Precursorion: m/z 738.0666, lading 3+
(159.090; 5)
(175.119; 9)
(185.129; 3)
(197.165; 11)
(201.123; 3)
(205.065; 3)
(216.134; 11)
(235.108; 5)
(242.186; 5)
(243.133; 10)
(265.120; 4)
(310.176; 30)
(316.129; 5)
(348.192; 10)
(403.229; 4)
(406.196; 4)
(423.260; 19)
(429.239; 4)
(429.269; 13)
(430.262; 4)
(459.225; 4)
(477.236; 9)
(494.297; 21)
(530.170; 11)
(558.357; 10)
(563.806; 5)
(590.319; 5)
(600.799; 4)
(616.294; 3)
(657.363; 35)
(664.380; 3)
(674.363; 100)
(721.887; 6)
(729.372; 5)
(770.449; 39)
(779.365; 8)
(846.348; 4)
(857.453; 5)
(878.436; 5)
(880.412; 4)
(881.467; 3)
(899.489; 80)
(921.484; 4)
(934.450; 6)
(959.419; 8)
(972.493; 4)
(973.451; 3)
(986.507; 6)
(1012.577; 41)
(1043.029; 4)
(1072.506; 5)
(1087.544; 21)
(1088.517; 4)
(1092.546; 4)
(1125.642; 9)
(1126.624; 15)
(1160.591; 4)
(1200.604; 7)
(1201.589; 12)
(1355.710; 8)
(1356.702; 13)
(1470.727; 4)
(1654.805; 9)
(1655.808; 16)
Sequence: KLTSKPSN[+0.9840]DDLLEIYALYK, probability 0.98
PTMs: deamidation on N8; Monoisotopic mass: 2211.1675 Da; Matched intensity: 60%; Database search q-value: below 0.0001; Source protein: ACB domain-containing protein (SMACR_01001, A0A8S8ZKQ8); Residues: 14-32; Order taken from the database: K1-L2, T3-S4, P6-S7, Y18-K19
Assigned peaks: 185.13 -> internal-AL; 216.13 -> internal-SK; 235.11 -> internal-YA; 242.19 -> b2; 243.13 -> internal-LE; 310.18 -> y2; 348.19 -> internal-IYA; 406.20 -> internal-EIY; 423.26 -> y3; 429.24 -> b8^2; 430.26 -> b4; 477.24 -> internal-EIYA; 494.30 -> y4; 530.17 -> internal-PSN[+0.9840]DD; 558.36 -> b5; 600.80 -> b11^2; 657.36 -> y5; 721.89 -> b13^2; 770.45 -> y6; 881.47 -> y7-H2O; 899.49 -> y7; 972.49 -> b9; 1012.58 -> y8; 1087.54 -> b10; 1125.64 -> y9; 1200.60 -> b11; 1355.71 -> y11; 1470.73 -> y12; 1654.81 -> y14; 1655.81 -> y14 iso1

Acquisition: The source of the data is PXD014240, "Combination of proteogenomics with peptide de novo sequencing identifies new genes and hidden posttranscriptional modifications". Species: Sordaria macrospora. The sample: strain: R19027 (wild type); genotype: wild type; genome: PRJNA391581; material: mycelium; time: 7 days; medium: BMM liquid medium; method: trypsin digestion, pH 8. The protein sample was treated with trypsin for digestion.